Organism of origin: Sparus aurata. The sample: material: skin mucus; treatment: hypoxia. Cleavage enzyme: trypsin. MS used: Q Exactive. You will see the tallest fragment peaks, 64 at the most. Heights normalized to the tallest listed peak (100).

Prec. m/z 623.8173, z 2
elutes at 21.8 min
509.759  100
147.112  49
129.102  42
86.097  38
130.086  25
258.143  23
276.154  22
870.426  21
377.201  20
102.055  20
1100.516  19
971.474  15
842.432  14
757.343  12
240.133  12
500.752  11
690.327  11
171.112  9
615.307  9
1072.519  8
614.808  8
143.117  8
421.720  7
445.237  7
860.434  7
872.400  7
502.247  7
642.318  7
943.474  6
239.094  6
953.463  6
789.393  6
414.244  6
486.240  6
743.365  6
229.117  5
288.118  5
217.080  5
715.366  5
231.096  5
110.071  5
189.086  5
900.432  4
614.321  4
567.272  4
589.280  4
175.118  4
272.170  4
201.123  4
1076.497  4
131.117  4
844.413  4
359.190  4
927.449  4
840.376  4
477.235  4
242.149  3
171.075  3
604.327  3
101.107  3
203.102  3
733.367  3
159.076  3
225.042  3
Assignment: VASEAVTSPEEK
ID confidence: 0.90
Also possible: none
Chemical formula: C52H87N13O22; Calculated monoisotopic mass: 1245.6089 Da; Precursor error: +9.0 ppm; Cleavages seen: 9 of 11; Protein: Zinc finger and BTB domain containing 11 (ZBTB11, A0A671UZ43); Precursor neutral mass: 1245.620 Da
Peak labels:
147.112 → y1
276.154 → y2
502.247 → y4
589.280 → y5
690.327 → y6
789.393 → y7
860.434 → y8
1076.497 → y10
171.112 → b2
258.143 → b3
129.102 → y1-H2O
130.086 → y1-NH3
486.240 → y9-H2O^2
240.133 → b3-H2O
143.117 → a2
614.808 → parent-H2O^2
288.118 → ASE internal
359.190 → AVTS internal
101.107 → K immonium
102.055 → E immonium
615.307 → parent-H2O^2+i
Probably mixed in: LDEREGGITEK (2+), giving b2 229.117, y3 377.201, y6 604.327, y7 733.367, b7 757.343, b8 870.426, b9 971.474, b10 1100.516